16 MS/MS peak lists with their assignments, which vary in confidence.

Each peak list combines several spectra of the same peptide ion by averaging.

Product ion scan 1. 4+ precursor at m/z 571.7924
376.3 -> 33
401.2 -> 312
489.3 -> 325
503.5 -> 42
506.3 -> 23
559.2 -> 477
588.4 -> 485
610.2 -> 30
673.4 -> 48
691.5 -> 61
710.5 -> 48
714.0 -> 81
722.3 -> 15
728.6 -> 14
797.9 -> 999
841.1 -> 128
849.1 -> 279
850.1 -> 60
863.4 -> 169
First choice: [iTRAQ8plex]-ALVPGC[Carbamidomethyl]GGGHDVVAMASPER
ID confidence: good
PTMs: an iTRAQ 8-plex tag on the N-terminus and carbamidomethylation on C6; Molecular formula: C89[13C]7H158N29[15N]O30S2; Bonds covered: 6 of 19
Peak labels:
mz,ion
401.2,y3
559.2,y5
849.1,y17²⁺
376.3,b1
489.3,b2
588.4,b3
797.9,b14²⁺
863.4,b15²⁺
673.4,y6-NH3

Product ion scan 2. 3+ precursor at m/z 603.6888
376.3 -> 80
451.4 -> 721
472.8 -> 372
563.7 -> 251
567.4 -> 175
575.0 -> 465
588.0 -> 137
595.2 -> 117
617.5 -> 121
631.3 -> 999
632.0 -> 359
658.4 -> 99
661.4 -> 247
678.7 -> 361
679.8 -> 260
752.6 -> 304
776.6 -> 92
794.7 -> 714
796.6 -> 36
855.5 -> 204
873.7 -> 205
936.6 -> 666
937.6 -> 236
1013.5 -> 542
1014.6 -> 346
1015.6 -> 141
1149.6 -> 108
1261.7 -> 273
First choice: [iTRAQ8plex]-WFLANPDLPK[iTRAQ8plex]
ID confidence: firm
PTMs: an iTRAQ 8-plex tag on the N-terminus and an iTRAQ 8-plex tag on K10; Molecular formula: C73[13C]14H133N19[15N]2O20; Bonds covered: 6 of 9
Peak labels:
mz,ion
451.4,y1
661.4,y3
776.6,y4
873.7,y5
376.3,b3²⁺
936.6,b5
575.0,b7²⁺
1261.7,b8
631.3,b8²⁺
855.5,y5-H2O
937.6,b5 iso1

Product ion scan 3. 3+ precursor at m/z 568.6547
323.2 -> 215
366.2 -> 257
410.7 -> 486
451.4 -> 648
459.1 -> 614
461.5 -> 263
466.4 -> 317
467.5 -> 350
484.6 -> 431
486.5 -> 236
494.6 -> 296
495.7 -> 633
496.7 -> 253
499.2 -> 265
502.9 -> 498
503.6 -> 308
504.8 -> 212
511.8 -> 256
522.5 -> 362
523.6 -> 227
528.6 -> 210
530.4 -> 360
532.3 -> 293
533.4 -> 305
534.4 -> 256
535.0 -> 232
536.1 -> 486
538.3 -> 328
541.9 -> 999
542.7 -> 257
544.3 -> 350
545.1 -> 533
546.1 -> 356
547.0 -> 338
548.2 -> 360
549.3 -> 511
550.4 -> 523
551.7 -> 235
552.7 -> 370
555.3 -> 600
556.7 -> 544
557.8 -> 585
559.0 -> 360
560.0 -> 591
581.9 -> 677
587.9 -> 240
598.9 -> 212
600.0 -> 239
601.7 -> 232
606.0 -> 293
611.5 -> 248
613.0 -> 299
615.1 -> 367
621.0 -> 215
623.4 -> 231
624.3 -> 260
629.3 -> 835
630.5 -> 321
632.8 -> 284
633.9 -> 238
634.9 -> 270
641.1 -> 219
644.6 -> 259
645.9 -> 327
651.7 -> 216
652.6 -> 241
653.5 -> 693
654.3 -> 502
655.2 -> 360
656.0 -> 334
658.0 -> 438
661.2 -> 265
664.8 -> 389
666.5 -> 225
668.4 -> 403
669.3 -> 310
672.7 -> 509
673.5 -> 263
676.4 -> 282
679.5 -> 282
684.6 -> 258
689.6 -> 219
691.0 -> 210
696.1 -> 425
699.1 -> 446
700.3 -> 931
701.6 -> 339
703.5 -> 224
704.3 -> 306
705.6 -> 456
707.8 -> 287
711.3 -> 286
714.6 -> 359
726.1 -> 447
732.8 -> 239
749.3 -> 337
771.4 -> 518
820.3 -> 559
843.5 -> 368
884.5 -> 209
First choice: [iTRAQ8plex]-TNASAALAAGIFHR
ID confidence: good
PTMs: an iTRAQ 8-plex tag on the N-terminus; Molecular formula: C68[13C]7H122N23[15N]O21; Bonds covered: 6 of 13
Peak labels:
mz,ion
459.1,y3
629.3,y5
700.3,y6
771.4,y7
884.5,y8
749.3,b5
820.3,b6
467.5,b7²⁺
502.9,b8²⁺
538.3,b9²⁺
623.4,b11²⁺
557.8,y11²⁺ or b10-H2O²⁺
630.5,y5 iso1

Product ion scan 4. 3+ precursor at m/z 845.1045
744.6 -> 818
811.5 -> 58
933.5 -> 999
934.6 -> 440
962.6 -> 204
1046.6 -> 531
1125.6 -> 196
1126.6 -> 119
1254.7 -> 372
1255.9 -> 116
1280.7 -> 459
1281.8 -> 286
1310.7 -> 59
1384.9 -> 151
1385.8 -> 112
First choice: [iTRAQ8plex]-VVSEADGYQPHLIAPEQGYR
ID confidence: good
PTMs: an iTRAQ 8-plex tag on the N-terminus; Molecular formula: C106[13C]7H173N30[15N]O35; Bonds covered: 5 of 19
Peak labels:
mz,ion
933.5,y8
1046.6,y9
1280.7,y11
962.6,b7
1125.6,b8
744.6,b11²⁺
934.6,y8 iso1
1126.6,b8 iso1
1281.8,y11 iso1

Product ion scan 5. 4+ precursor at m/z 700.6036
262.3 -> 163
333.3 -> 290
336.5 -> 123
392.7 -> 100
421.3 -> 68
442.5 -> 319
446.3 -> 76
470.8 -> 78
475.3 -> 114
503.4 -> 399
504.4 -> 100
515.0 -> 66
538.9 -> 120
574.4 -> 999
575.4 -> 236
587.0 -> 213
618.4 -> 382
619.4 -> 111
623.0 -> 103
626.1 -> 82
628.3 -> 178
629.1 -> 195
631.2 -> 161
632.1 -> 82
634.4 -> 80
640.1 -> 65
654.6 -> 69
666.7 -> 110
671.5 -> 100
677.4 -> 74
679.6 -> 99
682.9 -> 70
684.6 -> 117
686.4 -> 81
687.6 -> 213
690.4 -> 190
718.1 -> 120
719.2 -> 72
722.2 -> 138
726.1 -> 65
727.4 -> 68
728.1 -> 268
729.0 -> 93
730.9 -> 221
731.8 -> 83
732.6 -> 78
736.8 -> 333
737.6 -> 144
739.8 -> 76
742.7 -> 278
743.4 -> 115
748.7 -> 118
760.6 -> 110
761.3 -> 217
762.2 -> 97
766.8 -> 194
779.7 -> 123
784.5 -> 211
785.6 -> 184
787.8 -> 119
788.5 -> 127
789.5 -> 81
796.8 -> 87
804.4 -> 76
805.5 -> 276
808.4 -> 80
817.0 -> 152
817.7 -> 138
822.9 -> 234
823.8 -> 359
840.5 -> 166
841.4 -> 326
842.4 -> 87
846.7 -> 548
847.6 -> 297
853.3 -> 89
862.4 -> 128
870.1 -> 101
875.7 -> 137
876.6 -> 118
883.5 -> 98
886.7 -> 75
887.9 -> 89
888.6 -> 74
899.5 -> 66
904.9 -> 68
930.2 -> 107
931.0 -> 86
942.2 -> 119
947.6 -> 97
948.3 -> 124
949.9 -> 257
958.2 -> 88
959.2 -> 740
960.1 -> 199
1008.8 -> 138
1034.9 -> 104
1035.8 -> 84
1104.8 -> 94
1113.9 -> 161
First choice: [iTRAQ8plex]-GLVPLVGSYDESW[Oxidation]C[Carbamidomethyl]QGLDGLASR
ID confidence: firm
PTMs: an iTRAQ 8-plex tag on the N-terminus, oxidation on W13 and carbamidomethylation on C14; Molecular formula: C115[13C]7H191N32[15N]O40S; Bonds covered: 14 of 22
Peak labels:
mz,ion
262.3,y2
333.3,y3
446.3,y4
503.4,y5
618.4,y6
788.5,y8
640.1,y11²⁺
805.5,y14²⁺
959.2,y17²⁺
475.3,b2
574.4,b3
671.5,b4
784.5,b5
442.5,b6²⁺
718.1,b11²⁺
899.5,y9-NH3
504.4,y5 iso1
575.4,b3 iso1
619.4,y6 iso1
789.5,y8 iso1

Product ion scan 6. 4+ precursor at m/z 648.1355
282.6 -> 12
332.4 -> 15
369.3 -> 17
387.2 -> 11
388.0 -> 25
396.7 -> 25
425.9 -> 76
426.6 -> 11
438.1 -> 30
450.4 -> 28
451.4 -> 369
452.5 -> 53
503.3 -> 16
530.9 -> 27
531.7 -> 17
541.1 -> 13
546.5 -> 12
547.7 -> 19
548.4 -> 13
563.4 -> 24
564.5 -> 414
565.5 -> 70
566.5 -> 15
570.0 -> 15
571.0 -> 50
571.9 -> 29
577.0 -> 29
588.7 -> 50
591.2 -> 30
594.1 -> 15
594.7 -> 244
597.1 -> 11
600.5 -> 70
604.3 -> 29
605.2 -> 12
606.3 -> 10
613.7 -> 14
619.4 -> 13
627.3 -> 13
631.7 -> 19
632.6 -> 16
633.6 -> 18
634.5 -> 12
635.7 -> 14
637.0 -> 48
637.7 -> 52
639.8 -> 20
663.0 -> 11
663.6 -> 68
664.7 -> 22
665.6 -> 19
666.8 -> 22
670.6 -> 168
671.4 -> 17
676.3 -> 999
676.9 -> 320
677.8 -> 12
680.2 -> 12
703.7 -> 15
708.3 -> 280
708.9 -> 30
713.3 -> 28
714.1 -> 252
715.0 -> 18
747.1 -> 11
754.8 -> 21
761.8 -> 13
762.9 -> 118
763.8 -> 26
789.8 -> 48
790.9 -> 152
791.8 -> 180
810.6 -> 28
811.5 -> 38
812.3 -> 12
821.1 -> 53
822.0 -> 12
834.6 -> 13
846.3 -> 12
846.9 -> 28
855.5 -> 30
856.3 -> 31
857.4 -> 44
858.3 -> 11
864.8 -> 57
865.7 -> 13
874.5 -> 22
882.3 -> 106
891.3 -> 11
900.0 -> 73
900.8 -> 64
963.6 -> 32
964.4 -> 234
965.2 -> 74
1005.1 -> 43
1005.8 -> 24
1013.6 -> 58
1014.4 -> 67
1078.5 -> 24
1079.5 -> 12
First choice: [iTRAQ8plex]-K[iTRAQ8plex]LPLFGC[Carbamidomethyl]TDSAQVLK[iTRAQ8plex]
ID confidence: firm
PTMs: an iTRAQ 8-plex tag on the N-terminus, an iTRAQ 8-plex tag on K1, carbamidomethylation on C7 and an iTRAQ 8-plex tag on K15; Molecular formula: C96[13C]21H197N28[15N]3O31S; Bonds covered: 7 of 14
Peak labels:
mz,ion
451.4,y1
564.5,y2
791.8,y4
713.3,b7²⁺
821.1,b9²⁺
864.8,b10²⁺
964.4,b12²⁺
1013.6,b13²⁺
452.5,y1 iso1
565.5,y2 iso1

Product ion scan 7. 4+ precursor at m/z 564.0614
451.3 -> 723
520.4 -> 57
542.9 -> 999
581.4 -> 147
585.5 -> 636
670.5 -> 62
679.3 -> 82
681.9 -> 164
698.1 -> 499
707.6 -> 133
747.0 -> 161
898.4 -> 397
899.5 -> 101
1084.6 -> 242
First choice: [iTRAQ8plex]-EFFLGWFMEPLTK[iTRAQ8plex]
ID confidence: good
PTMs: an iTRAQ 8-plex tag on the N-terminus and an iTRAQ 8-plex tag on K13; Molecular formula: C96[13C]14H161N21[15N]2O25S; Bonds covered: 5 of 12
Peak labels:
mz,ion
451.3,y1
585.5,y7²⁺
581.4,b2
898.4,b5
1084.6,b6
542.9,b6²⁺
681.9,b8²⁺
698.1,y9-H2O²⁺
899.5,b5 iso1

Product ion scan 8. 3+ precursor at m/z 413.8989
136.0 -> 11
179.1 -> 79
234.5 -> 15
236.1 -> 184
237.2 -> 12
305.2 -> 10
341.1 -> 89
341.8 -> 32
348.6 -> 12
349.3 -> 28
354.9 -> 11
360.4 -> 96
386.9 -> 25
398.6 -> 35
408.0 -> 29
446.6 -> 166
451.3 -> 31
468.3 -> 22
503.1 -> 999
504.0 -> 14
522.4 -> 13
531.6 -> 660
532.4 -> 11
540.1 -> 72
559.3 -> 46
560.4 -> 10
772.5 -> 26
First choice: [iTRAQ8plex]-YGRPLLGC[Carbamidomethyl]
ID confidence: firm
PTMs: an iTRAQ 8-plex tag on the N-terminus and carbamidomethylation on C8; Molecular formula: C48[13C]7H90N15[15N]O14S; Bonds covered: 5 of 7
Peak labels:
mz,ion
179.1,y1
236.1,y2
349.3,y3
559.3,y5
772.5,y7
386.9,y7²⁺
468.3,b1
341.1,b3²⁺
446.6,b5²⁺
503.1,b6²⁺
531.6,b7²⁺
408.0,precursor-H2O³⁺
560.4,y5 iso1

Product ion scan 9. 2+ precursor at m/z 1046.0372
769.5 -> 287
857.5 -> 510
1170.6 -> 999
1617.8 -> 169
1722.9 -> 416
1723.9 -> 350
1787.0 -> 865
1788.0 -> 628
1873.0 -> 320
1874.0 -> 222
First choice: [iTRAQ8plex]-GILAM[Oxidation]DESNATC[Carbamidomethyl]GK[iTRAQ8plex]
ID confidence: tentative
Peak labels:
mz,ion
769.5,y4
1170.6,y8

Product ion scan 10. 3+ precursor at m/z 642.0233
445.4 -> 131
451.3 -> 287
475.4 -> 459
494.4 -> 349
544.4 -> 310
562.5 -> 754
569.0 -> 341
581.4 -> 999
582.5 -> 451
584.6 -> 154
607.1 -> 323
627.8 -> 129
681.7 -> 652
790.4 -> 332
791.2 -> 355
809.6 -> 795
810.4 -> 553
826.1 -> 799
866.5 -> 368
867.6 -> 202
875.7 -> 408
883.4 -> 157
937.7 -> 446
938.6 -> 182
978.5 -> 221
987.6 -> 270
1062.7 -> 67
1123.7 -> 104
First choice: [iTRAQ8plex]-VASPQ[Deamidated]QAQEVHVAVR
ID confidence: tentative
Competing matches: [iTRAQ8plex]-VASPQQ[Deamidated]AQEVHVAVR - speculative
Peak labels, taking the likeliest candidate:
mz,ion
581.4,y5
809.6,y7
937.7,y8
569.0,y10²⁺
475.4,b2
562.5,b3
987.6,b7
494.4,b7²⁺
790.4,b12²⁺
826.1,b13²⁺
875.7,b14²⁺
544.4,b3-H2O
866.5,b14-H2O²⁺
582.5,y5 iso1
938.6,y8 iso1

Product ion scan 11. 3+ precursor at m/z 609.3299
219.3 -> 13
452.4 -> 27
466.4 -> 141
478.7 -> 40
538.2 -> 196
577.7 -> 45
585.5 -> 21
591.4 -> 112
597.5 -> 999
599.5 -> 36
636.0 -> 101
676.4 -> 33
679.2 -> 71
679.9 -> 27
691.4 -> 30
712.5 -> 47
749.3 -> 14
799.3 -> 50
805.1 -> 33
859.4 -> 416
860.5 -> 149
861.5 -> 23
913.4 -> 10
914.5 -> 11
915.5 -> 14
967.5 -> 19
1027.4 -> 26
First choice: [iTRAQ8plex]-AAEDPAPASSSSK[iTRAQ8plex]
ID confidence: good
PTMs: an iTRAQ 8-plex tag on the N-terminus and an iTRAQ 8-plex tag on K13; Molecular formula: C63[13C]14H128N20[15N]2O28; Bonds covered: 6 of 12
Peak labels:
mz,ion
538.2,y2
712.5,y4
799.3,y5
967.5,y7
691.4,b4
859.4,b6
478.7,b7²⁺
1027.4,b8
636.0,b11-H2O²⁺
860.5,b6 iso1

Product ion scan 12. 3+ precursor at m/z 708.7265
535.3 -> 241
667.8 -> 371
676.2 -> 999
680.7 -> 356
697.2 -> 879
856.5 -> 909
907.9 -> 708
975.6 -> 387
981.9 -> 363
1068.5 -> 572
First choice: [iTRAQ8plex]-VMQGHAGANVVPLVASNR
ID confidence: tentative
Peak labels:
mz,ion
1068.5,y10
535.3,b2
975.6,b17²⁺

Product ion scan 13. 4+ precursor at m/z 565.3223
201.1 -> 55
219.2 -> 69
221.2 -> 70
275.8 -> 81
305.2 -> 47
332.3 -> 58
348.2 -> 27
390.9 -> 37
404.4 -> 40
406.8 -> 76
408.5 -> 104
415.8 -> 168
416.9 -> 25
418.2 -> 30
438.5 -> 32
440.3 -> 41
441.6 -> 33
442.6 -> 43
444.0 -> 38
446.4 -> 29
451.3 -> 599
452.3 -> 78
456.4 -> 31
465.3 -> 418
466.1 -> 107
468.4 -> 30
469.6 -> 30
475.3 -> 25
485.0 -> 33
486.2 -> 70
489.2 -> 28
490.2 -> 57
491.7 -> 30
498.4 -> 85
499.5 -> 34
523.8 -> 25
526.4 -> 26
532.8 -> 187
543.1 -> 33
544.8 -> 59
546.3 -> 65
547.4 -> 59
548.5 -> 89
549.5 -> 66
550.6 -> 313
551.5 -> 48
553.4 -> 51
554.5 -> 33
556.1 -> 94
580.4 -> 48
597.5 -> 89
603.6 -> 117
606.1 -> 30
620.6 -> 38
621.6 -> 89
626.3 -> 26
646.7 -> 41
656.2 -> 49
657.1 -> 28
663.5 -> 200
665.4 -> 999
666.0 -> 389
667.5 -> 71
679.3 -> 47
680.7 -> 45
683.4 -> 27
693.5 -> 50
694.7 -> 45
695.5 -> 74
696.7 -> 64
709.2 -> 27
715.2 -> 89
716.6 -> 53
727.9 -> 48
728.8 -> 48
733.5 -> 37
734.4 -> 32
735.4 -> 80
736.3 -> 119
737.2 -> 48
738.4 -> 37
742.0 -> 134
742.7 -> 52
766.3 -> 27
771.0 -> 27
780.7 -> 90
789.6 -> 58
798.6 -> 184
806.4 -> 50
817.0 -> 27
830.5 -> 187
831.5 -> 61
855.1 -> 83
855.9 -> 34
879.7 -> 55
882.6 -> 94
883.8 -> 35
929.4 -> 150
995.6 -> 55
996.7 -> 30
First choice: [iTRAQ8plex]-YTGGM[Oxidation]VPDVNQIIVK[iTRAQ8plex]
ID confidence: firm
PTMs: an iTRAQ 8-plex tag on the N-terminus, oxidation on M5 and an iTRAQ 8-plex tag on K15; Molecular formula: C87[13C]14H168N24[15N]2O29S; Bonds covered: 8 of 14
Peak labels:
mz,ion
451.3,y1
550.6,y2
275.8,y2²⁺
663.5,y3
665.4,y9²⁺
715.2,y10²⁺
468.4,b1
683.4,b4
830.5,b5
415.8,b5²⁺
929.4,b6
465.3,b6²⁺
742.0,b11²⁺
798.6,b12²⁺
855.1,b13²⁺
440.3,a1
452.3,y1 iso1
551.5,y2 iso1
831.5,b5 iso1

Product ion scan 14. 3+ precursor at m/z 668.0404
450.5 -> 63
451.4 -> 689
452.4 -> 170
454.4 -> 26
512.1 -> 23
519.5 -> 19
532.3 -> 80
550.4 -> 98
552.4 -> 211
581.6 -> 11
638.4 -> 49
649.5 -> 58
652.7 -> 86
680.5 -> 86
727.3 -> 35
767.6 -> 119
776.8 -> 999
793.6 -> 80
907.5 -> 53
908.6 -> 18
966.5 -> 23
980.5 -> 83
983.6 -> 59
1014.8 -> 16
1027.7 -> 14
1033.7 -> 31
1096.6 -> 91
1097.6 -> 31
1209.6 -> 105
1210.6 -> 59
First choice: [iTRAQ8plex]-AFDEVNTQLQTK[iTRAQ8plex]
ID confidence: firm
PTMs: an iTRAQ 8-plex tag on the N-terminus and an iTRAQ 8-plex tag on K12; Molecular formula: C74[13C]14H144N22[15N]2O28; Bonds covered: 6 of 11
Peak labels:
mz,ion
451.4,y1
552.4,y2
680.5,y3
793.6,y4
512.1,y6²⁺
638.4,b3
980.5,b6
1209.6,b8
776.8,b11²⁺
532.3,b7-H2O²⁺
767.6,b11-H2O²⁺ or b4
452.4,y1 iso1
1210.6,b8 iso1

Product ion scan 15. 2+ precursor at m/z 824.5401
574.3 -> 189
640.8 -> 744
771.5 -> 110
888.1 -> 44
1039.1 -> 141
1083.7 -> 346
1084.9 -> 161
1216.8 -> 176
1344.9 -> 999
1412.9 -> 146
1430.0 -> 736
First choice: [iTRAQ8plex]-IRPVLTVNK[iTRAQ8plex]
ID confidence: good
PTMs: an iTRAQ 8-plex tag on the N-terminus and an iTRAQ 8-plex tag on K9; Molecular formula: C61[13C]14H134N20[15N]2O18; Bonds covered: 2 of 8
Peak labels:
mz,ion
574.3,b2
1083.7,b7
1084.9,b7 iso1

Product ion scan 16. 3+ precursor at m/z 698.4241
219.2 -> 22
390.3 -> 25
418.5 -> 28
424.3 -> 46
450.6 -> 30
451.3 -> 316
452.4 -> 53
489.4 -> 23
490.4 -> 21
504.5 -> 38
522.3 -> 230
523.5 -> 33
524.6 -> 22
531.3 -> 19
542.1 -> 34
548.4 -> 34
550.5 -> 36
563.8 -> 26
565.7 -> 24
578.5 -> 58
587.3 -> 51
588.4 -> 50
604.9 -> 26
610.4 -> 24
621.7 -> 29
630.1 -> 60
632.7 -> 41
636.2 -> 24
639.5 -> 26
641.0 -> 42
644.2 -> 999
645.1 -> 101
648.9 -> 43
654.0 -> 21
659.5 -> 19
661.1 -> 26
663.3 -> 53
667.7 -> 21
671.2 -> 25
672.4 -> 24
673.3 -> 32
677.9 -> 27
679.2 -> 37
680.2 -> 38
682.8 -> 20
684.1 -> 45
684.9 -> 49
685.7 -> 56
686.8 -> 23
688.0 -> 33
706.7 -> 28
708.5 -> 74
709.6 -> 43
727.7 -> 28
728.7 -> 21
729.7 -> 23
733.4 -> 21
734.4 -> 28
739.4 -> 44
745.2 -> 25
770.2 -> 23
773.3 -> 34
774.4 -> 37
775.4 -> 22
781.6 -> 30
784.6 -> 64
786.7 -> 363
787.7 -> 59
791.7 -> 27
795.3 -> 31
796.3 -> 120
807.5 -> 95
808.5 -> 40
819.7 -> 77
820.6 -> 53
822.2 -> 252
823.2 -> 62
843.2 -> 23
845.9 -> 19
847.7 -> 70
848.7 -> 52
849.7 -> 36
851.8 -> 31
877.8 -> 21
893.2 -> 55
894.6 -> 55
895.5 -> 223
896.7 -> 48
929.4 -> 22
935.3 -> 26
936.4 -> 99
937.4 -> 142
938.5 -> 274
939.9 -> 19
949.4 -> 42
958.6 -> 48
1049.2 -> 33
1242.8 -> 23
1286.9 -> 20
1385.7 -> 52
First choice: [iTRAQ8plex]-LAVGEALTNLVWAK[iTRAQ8plex]
ID confidence: good
PTMs: an iTRAQ 8-plex tag on the N-terminus and an iTRAQ 8-plex tag on K14; Molecular formula: C83[13C]14H161N23[15N]2O25; Bonds covered: 7 of 13
Peak labels:
mz,ion
451.3,y1
522.3,y2
708.5,y3
807.5,y4
489.4,b2
774.4,b5
958.6,b7
1286.9,b10
644.2,b10²⁺
1385.7,b11
786.7,b12²⁺
822.2,b13²⁺
390.3,a1
452.4,y1 iso1
523.5,y2 iso1
709.6,y3 iso1
775.4,b5 iso1
808.5,y4 iso1

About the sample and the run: Origin (species): Arabidopsis thaliana. Fragmentation was done with CID. The fragment scans are low resolution (about ±0.5 m/z).